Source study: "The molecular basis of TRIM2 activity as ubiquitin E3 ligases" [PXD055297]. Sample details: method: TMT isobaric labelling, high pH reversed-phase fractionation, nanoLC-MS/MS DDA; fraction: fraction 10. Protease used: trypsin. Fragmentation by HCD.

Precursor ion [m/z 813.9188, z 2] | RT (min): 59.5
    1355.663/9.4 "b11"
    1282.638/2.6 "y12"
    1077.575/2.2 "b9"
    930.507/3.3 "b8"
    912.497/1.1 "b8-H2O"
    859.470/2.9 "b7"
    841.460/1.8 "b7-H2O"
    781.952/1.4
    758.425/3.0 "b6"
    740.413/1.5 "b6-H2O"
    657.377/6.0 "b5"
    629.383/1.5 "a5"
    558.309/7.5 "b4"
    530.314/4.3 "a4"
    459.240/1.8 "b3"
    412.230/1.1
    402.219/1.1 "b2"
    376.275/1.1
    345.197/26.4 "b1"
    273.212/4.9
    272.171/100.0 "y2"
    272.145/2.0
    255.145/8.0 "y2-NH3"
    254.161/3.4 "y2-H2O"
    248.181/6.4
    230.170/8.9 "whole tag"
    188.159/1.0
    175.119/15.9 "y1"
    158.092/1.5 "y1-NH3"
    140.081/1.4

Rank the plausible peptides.
[+229.1629]-N[+0.9840]GGVVTTAFYDPR
Assignment confidence: near certain
Other possibilities: none in contention